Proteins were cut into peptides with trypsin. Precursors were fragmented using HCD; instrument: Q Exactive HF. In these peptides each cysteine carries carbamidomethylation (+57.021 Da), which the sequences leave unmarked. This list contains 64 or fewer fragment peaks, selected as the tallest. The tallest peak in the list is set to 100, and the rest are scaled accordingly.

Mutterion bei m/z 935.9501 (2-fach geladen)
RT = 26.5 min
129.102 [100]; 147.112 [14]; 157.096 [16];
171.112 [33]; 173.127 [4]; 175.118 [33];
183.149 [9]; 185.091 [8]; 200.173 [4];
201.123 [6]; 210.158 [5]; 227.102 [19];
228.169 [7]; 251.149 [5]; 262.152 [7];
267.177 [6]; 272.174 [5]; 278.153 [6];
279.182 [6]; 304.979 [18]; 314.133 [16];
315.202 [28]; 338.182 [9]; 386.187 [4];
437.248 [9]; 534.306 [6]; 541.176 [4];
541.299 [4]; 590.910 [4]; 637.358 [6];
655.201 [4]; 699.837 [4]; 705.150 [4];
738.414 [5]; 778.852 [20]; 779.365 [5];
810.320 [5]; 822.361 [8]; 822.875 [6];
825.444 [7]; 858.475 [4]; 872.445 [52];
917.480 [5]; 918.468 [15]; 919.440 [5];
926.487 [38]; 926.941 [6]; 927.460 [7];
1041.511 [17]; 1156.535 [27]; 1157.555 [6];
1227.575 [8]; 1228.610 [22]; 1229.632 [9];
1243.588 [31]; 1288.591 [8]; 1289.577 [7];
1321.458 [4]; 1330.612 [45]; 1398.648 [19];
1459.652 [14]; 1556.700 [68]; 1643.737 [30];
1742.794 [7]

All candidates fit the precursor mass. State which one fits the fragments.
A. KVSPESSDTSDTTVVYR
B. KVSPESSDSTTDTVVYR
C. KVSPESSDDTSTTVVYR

C fits best.

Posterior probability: 0.99
Matched peaks:
157.096  internal SP-CO
173.127  internal TV-CO
175.118  y1
185.091  internal SP
200.173  a2
201.123  internal TV
210.158  b2-H2O
227.102  internal PE
228.169  b2
314.133  internal SPE
315.202  b3
338.182  y2
437.248  y3
541.299  b5
637.358  y5
738.414  y6
778.852  y14^2
822.361  y15^2
825.444  y7
926.487  y8
926.941  p-H2O^2
1041.511  y9
1156.535  y10
1243.588  y11
1330.612  y12
1459.652  y13
1556.700  y14
1643.737  y15
1742.794  y16